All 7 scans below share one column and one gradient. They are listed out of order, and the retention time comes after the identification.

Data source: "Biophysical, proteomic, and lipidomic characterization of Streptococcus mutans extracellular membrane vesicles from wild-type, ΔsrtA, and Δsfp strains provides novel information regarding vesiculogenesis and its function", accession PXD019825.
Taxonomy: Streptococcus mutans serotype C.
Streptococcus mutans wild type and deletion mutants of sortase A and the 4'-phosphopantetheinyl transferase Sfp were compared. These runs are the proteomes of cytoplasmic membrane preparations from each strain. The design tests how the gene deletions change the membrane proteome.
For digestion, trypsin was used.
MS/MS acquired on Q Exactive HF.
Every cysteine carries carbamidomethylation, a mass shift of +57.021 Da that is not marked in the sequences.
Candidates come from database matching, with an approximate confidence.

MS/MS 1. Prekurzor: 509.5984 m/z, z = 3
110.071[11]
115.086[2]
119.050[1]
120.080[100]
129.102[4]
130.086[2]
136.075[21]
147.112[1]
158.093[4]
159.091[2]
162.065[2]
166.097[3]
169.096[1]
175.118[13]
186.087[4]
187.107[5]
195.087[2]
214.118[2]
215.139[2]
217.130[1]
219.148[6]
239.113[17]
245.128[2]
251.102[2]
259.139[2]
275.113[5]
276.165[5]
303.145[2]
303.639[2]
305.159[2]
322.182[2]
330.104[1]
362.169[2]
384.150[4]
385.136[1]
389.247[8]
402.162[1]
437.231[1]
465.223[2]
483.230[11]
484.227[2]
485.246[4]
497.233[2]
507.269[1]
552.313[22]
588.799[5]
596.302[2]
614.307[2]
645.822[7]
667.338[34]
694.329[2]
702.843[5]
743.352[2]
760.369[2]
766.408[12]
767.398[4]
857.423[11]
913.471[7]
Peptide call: VNADTIFVDYLTR
Match probability: 0.99
Next best: none
Peak annotations: 175.118 y1, 276.165 y2, 389.247 y3, 552.313 y4, 667.338 y5, 766.408 y6, 913.471 y7, 214.118 b2, 614.307 b6, 158.093 y1-NH3, 259.139 y2-NH3, 596.302 b6-H2O, 186.087 internal NA, 215.139 internal TI, 362.169 internal FVD, 402.162 internal NADT, 120.080 immonium F, 136.075 immonium Y
RT (min): 101.7

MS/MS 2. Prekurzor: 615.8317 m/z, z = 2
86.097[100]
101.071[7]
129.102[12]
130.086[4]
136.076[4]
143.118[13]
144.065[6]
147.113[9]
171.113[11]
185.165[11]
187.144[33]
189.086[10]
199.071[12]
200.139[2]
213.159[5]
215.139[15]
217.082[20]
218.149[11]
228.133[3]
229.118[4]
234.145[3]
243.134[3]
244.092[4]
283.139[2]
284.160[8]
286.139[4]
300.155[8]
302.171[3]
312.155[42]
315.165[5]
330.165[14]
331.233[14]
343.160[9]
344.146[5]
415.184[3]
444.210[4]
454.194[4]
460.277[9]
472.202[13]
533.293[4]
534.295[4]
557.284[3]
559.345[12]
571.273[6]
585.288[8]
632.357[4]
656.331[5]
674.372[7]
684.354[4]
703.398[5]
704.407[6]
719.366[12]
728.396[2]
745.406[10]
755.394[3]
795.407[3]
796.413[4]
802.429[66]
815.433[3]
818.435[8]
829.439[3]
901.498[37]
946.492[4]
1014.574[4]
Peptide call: DTIVGADVEIAK
Match probability: 0.99
Next best: none
Peak annotations: 147.113 y1, 218.149 y2, 331.233 y3, 460.277 y4, 559.345 y5, 674.372 y6, 745.406 y7, 802.429 y8, 901.498 y9, 1014.574 y10, 217.082 b2, 330.165 b3, 129.102 y1-H2O, 130.086 y1-NH3, 200.139 y2-H2O, 199.071 b2-H2O, 312.155 b3-H2O, 189.086 a2, 302.171 a3, 185.165 internal IV-CO, 187.144 internal TI-CO, 213.159 internal IV, 215.139 internal TI, 228.133 internal VGA, 229.118 internal VE, 243.134 internal EI, 244.092 internal GAD, 286.139 internal ADV, 343.160 internal VGAD, 344.146 internal DVE, 415.184 internal ADVE, 86.097 immonium L/I
RT (min): 58.2

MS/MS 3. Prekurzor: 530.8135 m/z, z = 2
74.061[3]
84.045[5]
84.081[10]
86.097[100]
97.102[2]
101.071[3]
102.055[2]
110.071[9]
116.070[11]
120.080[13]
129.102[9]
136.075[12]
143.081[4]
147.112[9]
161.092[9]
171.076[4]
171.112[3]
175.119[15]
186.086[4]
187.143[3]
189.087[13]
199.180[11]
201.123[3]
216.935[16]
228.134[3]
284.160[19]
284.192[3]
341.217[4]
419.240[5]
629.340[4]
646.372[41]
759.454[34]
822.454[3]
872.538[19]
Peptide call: STLINLLMR
Match probability: 0.99
Next best: none
Peak annotations: 175.119 y1, 419.240 y3, 646.372 y5, 759.454 y6, 872.538 y7, 189.087 b2, 629.340 y5-NH3, 171.076 b2-H2O, 284.160 b3-H2O, 161.092 a2, 228.134 internal IN, 341.217 internal LIN, 74.061 immonium T, 86.097 immonium L/I
RT (min): 90.3

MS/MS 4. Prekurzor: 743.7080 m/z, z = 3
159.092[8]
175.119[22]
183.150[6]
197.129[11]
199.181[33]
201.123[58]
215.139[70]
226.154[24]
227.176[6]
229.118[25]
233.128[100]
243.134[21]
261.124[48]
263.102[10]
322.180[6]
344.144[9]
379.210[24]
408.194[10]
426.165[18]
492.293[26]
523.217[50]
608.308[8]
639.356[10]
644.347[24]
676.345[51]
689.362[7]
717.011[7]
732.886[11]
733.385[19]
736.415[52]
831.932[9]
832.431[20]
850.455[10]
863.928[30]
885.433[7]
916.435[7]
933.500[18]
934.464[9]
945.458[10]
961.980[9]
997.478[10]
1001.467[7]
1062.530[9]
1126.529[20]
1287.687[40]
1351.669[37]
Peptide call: ELPYFDLPKEM[+15.9949]NPFLGFR
Match probability: 0.99
Next best: none
Peak annotations: 175.119 y1, 379.210 y3, 492.293 y4, 639.356 y5, 736.415 y6, 850.455 y7, 997.478 y8, 1126.529 y9, 1351.669 y11, 676.345 y11 2+, 732.886 y12 2+, 863.928 y14 2+, 945.458 y15 2+, 243.134 b2, 1062.530 y9-CH4SO, 1287.687 y11-CH4SO, 644.347 y11-CH4SO 2+, 831.932 y14-CH4SO 2+, 322.180 b3-H2O, 608.308 b10-NH3 2+, 215.139 a2, 201.123 internal DL-CO, 226.154 internal PK, 229.118 internal DL, 233.128 internal PY-CO, 261.124 internal PY, 263.102 internal FD, 408.194 internal PYF, 426.165 internal YFD, 523.217 internal PYFD
RT (min): 110.1

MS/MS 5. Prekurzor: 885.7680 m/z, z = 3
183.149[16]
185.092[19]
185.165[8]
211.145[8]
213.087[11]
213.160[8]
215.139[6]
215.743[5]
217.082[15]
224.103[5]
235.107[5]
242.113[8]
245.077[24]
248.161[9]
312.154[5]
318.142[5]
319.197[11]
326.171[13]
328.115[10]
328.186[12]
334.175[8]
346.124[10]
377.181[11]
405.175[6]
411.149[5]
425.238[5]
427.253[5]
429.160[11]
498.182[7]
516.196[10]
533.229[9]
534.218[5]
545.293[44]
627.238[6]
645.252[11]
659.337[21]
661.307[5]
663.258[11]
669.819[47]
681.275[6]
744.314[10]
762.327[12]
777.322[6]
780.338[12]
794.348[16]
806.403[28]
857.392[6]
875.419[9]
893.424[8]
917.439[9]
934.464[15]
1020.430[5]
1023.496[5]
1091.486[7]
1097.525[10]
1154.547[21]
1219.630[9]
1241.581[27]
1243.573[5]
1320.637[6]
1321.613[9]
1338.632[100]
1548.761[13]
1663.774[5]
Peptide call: DETTSFVLVDPLPSGYQFNPEATK
Match probability: 0.99
Next best: none
Peak annotations: 248.161 y2, 319.197 y3, 545.293 y5, 659.337 y6, 806.403 y7, 934.464 y8, 1097.525 y9, 1154.547 y10, 1241.581 y11, 1338.632 y12, 669.819 y12 2+, 1548.761 y14, 245.077 b2, 346.124 b3, 681.275 b6, 780.338 b7, 893.424 b8, 917.439 y8-NH3, 1321.613 y12-NH3, 661.307 y12-NH3 2+, 328.115 b3-H2O, 429.160 b4-H2O, 516.196 b5-H2O, 663.258 b6-H2O, 762.327 b7-H2O, 875.419 b8-H2O, 217.082 a2, 183.149 internal PL-CO, 185.092 internal PS, 185.165 internal VL-CO, 211.145 internal PL, 213.087 internal DP, 213.160 internal VL, 224.103 internal PSG-H2O, 235.107 internal SF, 242.113 internal PSG, 312.154 internal VDP, 326.171 internal DPL, 328.186 internal LVD, 334.175 internal SFV, 405.175 internal PSGY, 425.238 internal LVDP, 427.253 internal VLVD
RT (min): 121.2

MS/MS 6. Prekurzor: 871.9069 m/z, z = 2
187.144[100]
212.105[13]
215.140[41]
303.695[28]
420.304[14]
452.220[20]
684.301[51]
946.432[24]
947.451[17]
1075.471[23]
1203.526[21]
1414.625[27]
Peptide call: TLNPNQEYVTMSMSK
Match probability: 0.99
Next best: none
Peak annotations: 452.220 y4, 684.301 y6, 946.432 y8, 1075.471 y9, 1203.526 y10, 1414.625 y12, 215.140 b2, 187.144 a2
RT (min): 58.4

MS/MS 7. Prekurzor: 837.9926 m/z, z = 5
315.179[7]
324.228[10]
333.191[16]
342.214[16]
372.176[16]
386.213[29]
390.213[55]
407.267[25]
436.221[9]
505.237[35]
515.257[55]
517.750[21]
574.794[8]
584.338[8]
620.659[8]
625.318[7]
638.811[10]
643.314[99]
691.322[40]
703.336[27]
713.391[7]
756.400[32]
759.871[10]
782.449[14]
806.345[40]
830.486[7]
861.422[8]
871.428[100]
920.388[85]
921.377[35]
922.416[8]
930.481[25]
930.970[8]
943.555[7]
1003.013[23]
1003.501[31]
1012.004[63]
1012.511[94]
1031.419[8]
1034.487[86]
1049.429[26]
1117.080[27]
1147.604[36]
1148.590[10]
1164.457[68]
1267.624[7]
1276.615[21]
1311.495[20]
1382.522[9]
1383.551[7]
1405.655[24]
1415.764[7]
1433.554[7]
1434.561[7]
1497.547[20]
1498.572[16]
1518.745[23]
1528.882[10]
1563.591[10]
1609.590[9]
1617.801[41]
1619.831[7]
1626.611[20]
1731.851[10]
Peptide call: RSAAEQIDYIEELVNKYPIITIEDAM[+15.9949]DENDWDGWK
Match probability: 0.90
Next best: none
Peak annotations: 333.191 y2, 390.213 y3, 505.237 y4, 691.322 y5, 806.345 y6, 920.388 y7, 1049.429 y8, 1164.457 y9, 1311.495 y10, 1382.522 y11, 1497.547 y12, 1626.611 y13, 315.179 b3, 386.213 b4, 515.257 b5, 643.314 b6, 756.400 b7, 871.428 b8, 436.221 b8 2+, 1034.487 b9, 517.750 b9 2+, 1276.615 b11, 638.811 b11 2+, 1405.655 b12, 703.336 b12 2+, 1518.745 b13, 759.871 b13 2+, 1617.801 b14, 1731.851 b15, 930.481 b16 2+, 620.659 b16 3+, 1012.004 b17 2+, 1117.080 b19 2+, 1031.419 y8-H2O, 1433.554 y12-CH4SO, 1609.590 y13-NH3, 1003.013 b17-H2O 2+, 1003.501 b17-NH3 2+, 324.228 internal PII, 342.214 internal VNK, 372.176 internal IEE, 1012.511 b17 2+ iso1, 1434.561 y12-CH4SO iso1
RT (min): 136.0